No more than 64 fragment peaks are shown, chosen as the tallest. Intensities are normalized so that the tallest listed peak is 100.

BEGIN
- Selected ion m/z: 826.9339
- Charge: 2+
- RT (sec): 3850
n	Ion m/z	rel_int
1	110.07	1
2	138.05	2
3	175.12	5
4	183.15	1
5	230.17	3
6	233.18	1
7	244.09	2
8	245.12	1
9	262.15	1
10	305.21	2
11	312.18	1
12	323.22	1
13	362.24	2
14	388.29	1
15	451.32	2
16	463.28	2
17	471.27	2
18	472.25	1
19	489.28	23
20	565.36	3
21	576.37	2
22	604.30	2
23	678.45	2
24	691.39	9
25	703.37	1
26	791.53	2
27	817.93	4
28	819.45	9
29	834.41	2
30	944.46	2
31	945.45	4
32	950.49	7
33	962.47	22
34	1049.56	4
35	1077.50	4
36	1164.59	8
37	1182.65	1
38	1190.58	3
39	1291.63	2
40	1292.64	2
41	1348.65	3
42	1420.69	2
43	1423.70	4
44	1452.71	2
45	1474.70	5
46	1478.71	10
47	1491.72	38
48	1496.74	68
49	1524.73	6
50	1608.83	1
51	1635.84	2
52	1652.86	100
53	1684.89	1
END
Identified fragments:
- 175.12: y(1)
- 245.12: y(2)-NH3
- 262.15: y(2)
- 305.21: intact tag
- 362.24: b(1)
- 463.28: b(2)
- 471.27: y(4)-H2O
- 472.25: y(4)-NH3
- 489.28: y(4)
- 576.37: b(3)
- 604.30: y(5)
- 691.39: b(4)
- 703.37: y(6)
- 817.93: parent-H2O++
- 819.45: b(5)
- 834.41: y(7)
- 944.46: y(8)-H2O
- 945.45: y(8)-NH3
- 950.49: b(6)
- 962.47: y(8)
- 1049.56: b(7)
- 1077.50: y(9)
- 1164.59: b(8)
- 1190.58: y(10)
- 1291.63: y(11)
- 1292.64: b(9)
- 1652.86: parent
Suggested sequence: (tmtpro)-GTLDQMVDQVSR, firm, 99%
Modified residues: a TMTpro tag on the N-terminus | Elemental formula: C62[13C]7H118N18[15N]2O24S | Calculated mass: 1651.8524 Da | Explained intensity: 58% | Bonds covered: 11 of 11 | Source protein: Kynurenine formamidase (Afmid, M0RC77) | Residues: 131-142 | Organism: Rattus norvegicus | Neutral mass: 1651.853 Da | Order not fixed by the main ion series: none

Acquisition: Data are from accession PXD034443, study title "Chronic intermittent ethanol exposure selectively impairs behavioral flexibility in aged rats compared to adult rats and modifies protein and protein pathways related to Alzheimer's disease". The sample was sourced from Rattus norvegicus. Sample details: material: hippocampus; time: young adult (8 weeks old at start); tmt mix: ethanol gavage and water gavage rats; fraction: 21. Enzyme: trypsin. Mass spectrometer: Q Exactive HF.